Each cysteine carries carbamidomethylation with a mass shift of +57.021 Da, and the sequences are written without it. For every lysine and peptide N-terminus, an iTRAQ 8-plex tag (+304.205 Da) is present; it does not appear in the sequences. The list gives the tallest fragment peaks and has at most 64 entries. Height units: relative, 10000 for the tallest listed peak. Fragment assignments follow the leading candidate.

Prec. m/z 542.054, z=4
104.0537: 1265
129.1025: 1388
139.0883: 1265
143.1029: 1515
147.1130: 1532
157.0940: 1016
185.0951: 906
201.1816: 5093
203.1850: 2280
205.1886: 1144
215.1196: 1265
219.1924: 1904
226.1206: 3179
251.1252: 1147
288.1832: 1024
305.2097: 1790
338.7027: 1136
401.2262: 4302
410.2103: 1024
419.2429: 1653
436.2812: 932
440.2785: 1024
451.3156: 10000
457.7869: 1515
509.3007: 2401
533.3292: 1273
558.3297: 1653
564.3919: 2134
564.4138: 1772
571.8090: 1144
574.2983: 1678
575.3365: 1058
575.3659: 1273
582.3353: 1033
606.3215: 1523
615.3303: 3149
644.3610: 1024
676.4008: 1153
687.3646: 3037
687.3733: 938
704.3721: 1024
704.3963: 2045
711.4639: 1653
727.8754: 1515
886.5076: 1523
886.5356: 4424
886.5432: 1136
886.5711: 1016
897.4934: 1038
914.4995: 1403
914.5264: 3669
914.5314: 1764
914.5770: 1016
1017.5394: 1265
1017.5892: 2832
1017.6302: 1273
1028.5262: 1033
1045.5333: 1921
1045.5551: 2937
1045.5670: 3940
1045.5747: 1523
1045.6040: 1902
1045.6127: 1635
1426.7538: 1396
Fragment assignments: imm(M) at 104.0537, b2++ at 288.1832, intact tag at 305.2097, b4++ at 401.2262, y1 at 451.3156, b2-NH3 at 558.3297, y2 at 564.3919, b7++ at 571.8090, b2 at 575.3659, b8-H2O++ at 606.3215, b8++ at 615.3303, a3 at 676.4008, b3-NH3 at 687.3733, b3 at 704.3963, y3 at 711.4639, b10++ at 727.8754, a5 at 886.5356, b5-NH3 at 897.4934, b5 at 914.5314, b6-NH3 at 1028.5262, b6 at 1045.5747
Possible identities:
- NREPLMPSPQFIK, very strong
Formula: C84[13C]14H161N25[15N]2O25S; Calculated monoisotopic mass: 2164.2288 Da; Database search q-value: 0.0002; Protein match: Mitochondrial import receptor subunit TOM70 (Tomm70, Q75Q39); Location: 248-260; Species: Rattus norvegicus

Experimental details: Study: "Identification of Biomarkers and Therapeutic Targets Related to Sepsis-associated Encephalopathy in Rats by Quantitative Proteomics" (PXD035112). The material is from Rattus norvegicus. Peptides were generated by digestion with trypsin. The instrument in this experiment was TripleTOF 5600.